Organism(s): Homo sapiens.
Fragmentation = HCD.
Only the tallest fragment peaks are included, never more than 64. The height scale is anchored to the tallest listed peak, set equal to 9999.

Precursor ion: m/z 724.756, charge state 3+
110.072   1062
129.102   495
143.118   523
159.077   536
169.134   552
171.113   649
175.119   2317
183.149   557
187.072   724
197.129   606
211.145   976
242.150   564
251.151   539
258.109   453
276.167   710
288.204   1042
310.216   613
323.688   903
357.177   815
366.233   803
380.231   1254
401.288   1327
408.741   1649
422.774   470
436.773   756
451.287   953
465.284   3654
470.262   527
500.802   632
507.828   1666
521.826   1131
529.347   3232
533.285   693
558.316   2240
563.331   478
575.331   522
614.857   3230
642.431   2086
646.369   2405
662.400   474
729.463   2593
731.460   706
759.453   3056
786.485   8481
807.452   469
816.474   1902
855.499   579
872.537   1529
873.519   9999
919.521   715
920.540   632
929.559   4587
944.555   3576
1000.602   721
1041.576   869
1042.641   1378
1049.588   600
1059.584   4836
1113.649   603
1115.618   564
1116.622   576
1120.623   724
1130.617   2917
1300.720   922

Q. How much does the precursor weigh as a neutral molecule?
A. 2171.246 Da = 3 × (m/z − 1.00728).

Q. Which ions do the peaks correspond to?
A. 110.072 -> Imm-H, 143.118 -> internal-VA-28, 159.077 -> internal-AS, 169.134 -> internal-PV-28, 171.113 -> internal-VA, 175.119 -> y1, 183.149 -> a2, 187.072 -> internal-AD, 197.129 -> internal-PV, 211.145 -> b2, 242.150 -> internal-IQ, 258.109 -> internal-ADA, 288.204 -> y2, 310.216 -> b3, 323.688 -> b7^2+, 357.177 -> internal-GLAD, 380.231 -> b8^2+, 401.288 -> y3, 436.773 -> b9^2+, 465.284 -> b10^2+, 521.826 -> b11^2+, 529.347 -> y4, 533.285 -> internal-PVAGHA, 575.331 -> b6, 614.857 -> b13^2+, 642.431 -> y5, 646.369 -> b7, 729.463 -> y6, 731.460 -> a8, 759.453 -> b8, 786.485 -> y7, 855.499 -> y8-18, 872.537 -> b9, 873.519 -> y8, 929.559 -> b10, 944.555 -> y9, 1041.576 -> y10-18, 1042.641 -> b11, 1059.584 -> y10, 1130.617 -> y11, 1300.720 -> y13

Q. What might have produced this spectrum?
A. IPVAGHALLGLADASGSIQLLR, probability 99%

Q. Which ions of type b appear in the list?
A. b2, b3, b6, b7, b8, b9, b10, b11 and b13.

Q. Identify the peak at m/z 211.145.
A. You are looking at b2 at m/z 211.145, which corresponds to the first 2 residues (IP), charge 1+.

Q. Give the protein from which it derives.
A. Diphthine methyltransferase (DPH7, Q9BTV6), residues 99 to 120.